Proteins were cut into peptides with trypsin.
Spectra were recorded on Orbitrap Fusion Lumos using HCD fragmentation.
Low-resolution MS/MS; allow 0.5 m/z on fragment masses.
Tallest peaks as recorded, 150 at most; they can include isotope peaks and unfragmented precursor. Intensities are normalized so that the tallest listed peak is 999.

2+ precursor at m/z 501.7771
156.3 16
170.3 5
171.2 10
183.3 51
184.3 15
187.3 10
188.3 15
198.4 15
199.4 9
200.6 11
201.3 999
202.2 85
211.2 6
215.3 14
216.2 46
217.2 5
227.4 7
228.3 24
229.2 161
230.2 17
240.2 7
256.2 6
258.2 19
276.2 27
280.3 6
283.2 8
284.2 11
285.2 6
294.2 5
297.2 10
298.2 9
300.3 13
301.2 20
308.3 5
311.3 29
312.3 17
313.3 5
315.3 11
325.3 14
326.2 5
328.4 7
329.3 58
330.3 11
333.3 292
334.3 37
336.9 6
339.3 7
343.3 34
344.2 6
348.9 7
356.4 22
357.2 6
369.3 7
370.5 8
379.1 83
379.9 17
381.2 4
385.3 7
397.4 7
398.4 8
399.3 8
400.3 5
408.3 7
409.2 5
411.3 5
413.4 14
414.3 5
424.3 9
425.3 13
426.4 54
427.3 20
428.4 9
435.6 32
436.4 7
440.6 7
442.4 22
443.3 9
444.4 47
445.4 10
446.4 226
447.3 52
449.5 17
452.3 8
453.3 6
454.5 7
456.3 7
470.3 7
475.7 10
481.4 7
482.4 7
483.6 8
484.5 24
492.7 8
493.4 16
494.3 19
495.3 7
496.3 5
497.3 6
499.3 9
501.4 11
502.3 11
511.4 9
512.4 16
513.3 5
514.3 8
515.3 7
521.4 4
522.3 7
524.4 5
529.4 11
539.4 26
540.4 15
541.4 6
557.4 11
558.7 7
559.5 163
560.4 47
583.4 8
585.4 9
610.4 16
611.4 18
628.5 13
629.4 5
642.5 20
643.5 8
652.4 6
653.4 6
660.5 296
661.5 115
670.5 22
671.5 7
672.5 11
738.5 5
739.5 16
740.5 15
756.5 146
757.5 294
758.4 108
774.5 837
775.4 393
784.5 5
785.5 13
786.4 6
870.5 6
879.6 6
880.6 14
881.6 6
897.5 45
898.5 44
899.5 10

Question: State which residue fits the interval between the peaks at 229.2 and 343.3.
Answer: That is a gap of 114.1, so it matches asparagine (N) (residue mass 114.0).

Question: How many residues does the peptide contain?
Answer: Its length is 9 residues.

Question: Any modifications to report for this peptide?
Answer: No reportable modification.

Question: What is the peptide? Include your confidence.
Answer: DLNTLIGEK, very high

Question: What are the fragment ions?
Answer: 201.3 a2, 229.2 b2, 276.2 y2, 333.3 y3, 343.3 b3, 379.1 y7-H2O^2, 426.4 b4-H2O, 444.4 b4, 445.4 b4 iso1, 446.4 y4, 447.3 y4 iso1, 539.4 b5-H2O, 559.5 y5, 560.4 y5 iso1, 660.5 y6, 661.5 y6 iso1, 670.5 b6, 671.5 b6 iso1, 756.5 y7-H2O, 757.5 y7-NH3, 758.4 y7-NH3 iso1, 774.5 y7, 775.4 y7 iso1

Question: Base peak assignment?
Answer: That's a2 at m/z 201.3, in other words the first 2 residues (DL), charge 1+, minus CO.

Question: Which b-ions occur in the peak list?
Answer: b2, b3, b4 and b6.

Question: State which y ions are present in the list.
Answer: y2, y3, y4, y5, y6 and y7.